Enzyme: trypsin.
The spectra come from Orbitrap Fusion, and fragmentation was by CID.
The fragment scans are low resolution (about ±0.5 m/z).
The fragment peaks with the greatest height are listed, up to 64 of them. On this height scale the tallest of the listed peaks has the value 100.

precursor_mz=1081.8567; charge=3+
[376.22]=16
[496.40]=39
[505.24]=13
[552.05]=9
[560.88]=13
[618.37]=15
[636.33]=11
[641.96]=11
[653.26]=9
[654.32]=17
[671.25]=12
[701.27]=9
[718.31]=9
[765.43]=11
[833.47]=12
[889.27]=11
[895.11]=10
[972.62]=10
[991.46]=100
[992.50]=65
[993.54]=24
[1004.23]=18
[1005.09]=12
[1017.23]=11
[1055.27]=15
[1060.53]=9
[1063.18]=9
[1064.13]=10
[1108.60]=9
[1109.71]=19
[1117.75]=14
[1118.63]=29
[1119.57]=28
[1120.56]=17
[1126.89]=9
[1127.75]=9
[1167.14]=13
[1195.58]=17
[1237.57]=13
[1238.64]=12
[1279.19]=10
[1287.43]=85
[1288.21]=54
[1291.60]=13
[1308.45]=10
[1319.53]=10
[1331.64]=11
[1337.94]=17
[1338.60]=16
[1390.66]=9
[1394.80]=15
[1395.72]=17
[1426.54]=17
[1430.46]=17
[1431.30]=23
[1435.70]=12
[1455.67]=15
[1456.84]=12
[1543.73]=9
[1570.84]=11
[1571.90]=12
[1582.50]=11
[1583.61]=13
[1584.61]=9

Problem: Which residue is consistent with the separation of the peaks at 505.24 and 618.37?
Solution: The difference is 113.13, which corresponds to leucine or isoleucine (L/I), residue mass 113.08.

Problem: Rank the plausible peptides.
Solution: VSVVANTPSGPVEAFDFDEYQPEM[Oxidation]LEK[TMT6plex] - 0.95; VSVVANTPSGPVEAFDFDEYQP[Oxidation]EMLEK[TMT6plex] - 0.05
Too few site-determining ions to place the modification firmly.

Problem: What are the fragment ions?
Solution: y1 376.22, y6++ 496.40, y2 505.24, y3 618.37, y8++ 641.96, b7-H2O 653.26, b7-NH3 654.32, b7 671.25, y4 765.43, y12++ 895.11, b19-H2O++ 972.62, y6 991.46, y6 isotope 992.50, y14++ 1004.23, b20++ 1063.18, b12 1108.60, y7 1119.57, y7 isotope 1120.56, b21++ 1126.89, b13 1237.57, y20++ 1287.43, y22++ 1394.80, y23++ 1430.46, b15 1455.67, b15 isotope 1456.84, b16 1570.84, b16 isotope 1571.90